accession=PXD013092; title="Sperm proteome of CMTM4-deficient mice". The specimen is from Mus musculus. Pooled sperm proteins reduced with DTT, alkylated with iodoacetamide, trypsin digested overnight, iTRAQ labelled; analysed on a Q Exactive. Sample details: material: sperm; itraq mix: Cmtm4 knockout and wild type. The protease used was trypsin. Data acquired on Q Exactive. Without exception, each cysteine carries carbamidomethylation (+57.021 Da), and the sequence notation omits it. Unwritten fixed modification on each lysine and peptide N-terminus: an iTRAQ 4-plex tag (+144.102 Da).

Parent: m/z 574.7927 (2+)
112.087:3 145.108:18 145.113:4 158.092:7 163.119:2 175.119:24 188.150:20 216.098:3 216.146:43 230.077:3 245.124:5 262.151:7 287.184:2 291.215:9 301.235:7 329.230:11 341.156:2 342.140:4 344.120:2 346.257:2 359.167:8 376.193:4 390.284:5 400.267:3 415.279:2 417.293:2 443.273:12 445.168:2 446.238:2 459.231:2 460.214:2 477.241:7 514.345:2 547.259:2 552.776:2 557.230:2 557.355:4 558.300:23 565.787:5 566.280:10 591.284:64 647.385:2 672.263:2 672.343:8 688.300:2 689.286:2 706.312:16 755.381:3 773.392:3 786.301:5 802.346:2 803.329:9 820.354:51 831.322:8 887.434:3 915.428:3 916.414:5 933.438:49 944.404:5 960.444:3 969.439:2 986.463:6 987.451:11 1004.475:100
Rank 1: AINDNTNSR (0.99)
PTMs: only the fixed ones
Monoisotopic mass: 1147.5703 Da
Precursor mass error: +0.4 ppm
Explained intensity: 70%
Backbone bonds with an ion: 8 of 8
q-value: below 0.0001
Protein match: Transmembrane emp24 domain-containing protein 2 (Tmed2, Q9R0Q3)
Position in protein: 160-168
Taxon: Mus musculus
Precursor neutral mass: 1147.571 Da
Fragment matches: 112.087: immonium R-NH3, 145.108: intact tag, 158.092: y1-NH3, 175.119: y1, 188.150: a1, 216.098: int. NT, 216.146: b1, 230.077: int. ND, 245.124: y2-NH3, 262.151: y2, 301.235: a2, 329.230: b2, 344.120: int. NDN, 359.167: y3-NH3, 376.193: y3, 415.279: a3, 443.273: b3, 445.168: int. NDNT, 459.231: y4-H2O, 460.214: y4-NH3, 477.241: y4, 558.300: b4, 565.787: parent-H2O++, 566.280: parent-NH3++, 591.284: y5, 672.343: b5, 688.300: y6-H2O, 689.286: y6-NH3, 706.312: y6, 755.381: b6-H2O, 773.392: b6, 802.346: y7-H2O, 803.329: y7-NH3, 820.354: y7, 887.434: b7, 915.428: y8-H2O, 916.414: y8-NH3, 933.438: y8